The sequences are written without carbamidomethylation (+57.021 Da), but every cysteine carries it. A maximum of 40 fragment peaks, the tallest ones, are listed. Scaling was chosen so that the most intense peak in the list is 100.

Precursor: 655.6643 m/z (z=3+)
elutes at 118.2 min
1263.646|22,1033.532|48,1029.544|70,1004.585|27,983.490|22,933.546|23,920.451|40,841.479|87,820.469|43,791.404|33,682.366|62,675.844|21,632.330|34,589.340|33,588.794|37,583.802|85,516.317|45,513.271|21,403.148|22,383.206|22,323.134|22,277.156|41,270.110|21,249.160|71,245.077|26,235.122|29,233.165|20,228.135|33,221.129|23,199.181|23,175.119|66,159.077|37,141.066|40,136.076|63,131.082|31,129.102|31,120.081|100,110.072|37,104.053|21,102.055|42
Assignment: GTEDIVSPHGMPLDLLDR
Chance of being right: 99%
Alternative assignments: none
Molecular formula: C84H137N23O29S
Calculated mass: 1963.9673 Da
Explained intensity: 45%
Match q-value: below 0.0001
Ions assigned: 102.055 [E immonium], 104.053 [M immonium], 110.072 [H immonium], 131.082 [a(2)], 141.066 [b(2)-H2O], 159.077 [b(2)], 175.119 [y(1)], 245.077 [int. ED], 270.110 [b(3)-H2O], 403.148 [b(4)], 516.317 [y(4)], 583.802 [y(10)++], 632.330 [y(11)++], 675.844 [y(12)++], 841.479 [y(7)], 1029.544 [y(9)], 1263.646 [y(11)]

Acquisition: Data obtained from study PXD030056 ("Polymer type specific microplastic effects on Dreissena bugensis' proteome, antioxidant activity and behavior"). The origin of the sample is Dreissena rostriformis bugensis. Sample conditions: material: digestive gland. The peptides result from digestion with trypsin. Instrument | Q Exactive HF-X.